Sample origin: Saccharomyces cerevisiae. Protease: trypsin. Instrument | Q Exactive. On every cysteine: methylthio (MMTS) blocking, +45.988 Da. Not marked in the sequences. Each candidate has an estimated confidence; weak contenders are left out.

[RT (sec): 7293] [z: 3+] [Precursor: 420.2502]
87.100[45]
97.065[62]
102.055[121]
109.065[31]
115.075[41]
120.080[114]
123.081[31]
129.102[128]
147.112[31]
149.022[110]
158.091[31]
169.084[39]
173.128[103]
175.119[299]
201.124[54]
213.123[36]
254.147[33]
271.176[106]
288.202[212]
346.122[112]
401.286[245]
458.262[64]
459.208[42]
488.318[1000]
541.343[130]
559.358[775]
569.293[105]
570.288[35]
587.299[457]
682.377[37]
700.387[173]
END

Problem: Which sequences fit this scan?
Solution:
1. KLSEEIASLLR 0.99

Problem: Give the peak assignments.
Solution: imm E 102.055, y1-NH3 158.091, internal-LS-CO 173.128, y1 175.119, internal-LS 201.124, y2-NH3 271.176, y2 288.202, internal-SEE 346.122, y3 401.286, b4 458.262, internal-LSEE 459.208, y4 488.318, y5-H2O 541.343, y5 559.358, b5-H2O 569.293, b5 587.299, b6-H2O 682.377, b6 700.387